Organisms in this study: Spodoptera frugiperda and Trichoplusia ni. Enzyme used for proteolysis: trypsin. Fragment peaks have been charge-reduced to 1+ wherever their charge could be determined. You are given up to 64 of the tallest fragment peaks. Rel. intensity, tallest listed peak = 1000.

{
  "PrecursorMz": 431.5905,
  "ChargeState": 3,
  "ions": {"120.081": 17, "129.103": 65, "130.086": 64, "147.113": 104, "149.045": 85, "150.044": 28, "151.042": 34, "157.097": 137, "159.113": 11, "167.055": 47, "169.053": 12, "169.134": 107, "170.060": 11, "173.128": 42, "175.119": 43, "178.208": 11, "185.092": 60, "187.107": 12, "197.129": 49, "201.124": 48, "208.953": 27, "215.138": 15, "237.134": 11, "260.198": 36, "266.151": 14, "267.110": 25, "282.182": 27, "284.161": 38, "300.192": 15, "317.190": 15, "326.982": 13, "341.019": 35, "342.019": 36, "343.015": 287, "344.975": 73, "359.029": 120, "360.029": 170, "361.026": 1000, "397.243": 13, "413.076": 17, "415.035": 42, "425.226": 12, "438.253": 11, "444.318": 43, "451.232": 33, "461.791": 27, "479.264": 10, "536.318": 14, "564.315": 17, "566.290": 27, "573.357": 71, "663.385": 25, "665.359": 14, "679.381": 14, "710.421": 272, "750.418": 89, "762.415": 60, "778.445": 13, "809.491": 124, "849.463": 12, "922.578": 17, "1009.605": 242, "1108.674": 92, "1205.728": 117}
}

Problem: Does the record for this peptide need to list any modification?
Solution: No, nothing to report.

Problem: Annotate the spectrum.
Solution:
y1	147.113
y2	260.198
y4	444.318
y5	573.357
y6	710.421
y7	809.491
y8	922.578
y8++	461.791
y9	1009.605
y10	1108.674
y11	1205.728
b2	185.092
b3	284.161
b8++	425.226
y1-H2O	129.103
y1-NH3	130.086
b3-H2O	266.151
a2	157.097
VSL-H2O internal	282.182
VSL internal	300.192
PVSL internal	397.243
HELA internal	451.232
LVHE internal	479.264

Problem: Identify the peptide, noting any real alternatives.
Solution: SPVSLVHELALK - confident, 99%

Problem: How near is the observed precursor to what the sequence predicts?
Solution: -0.2 ppm, based on a calculated m/z of 431.5906.

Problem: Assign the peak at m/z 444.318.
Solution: It is y4 at m/z 444.318: the last 4 residues (LALK), charge 1+.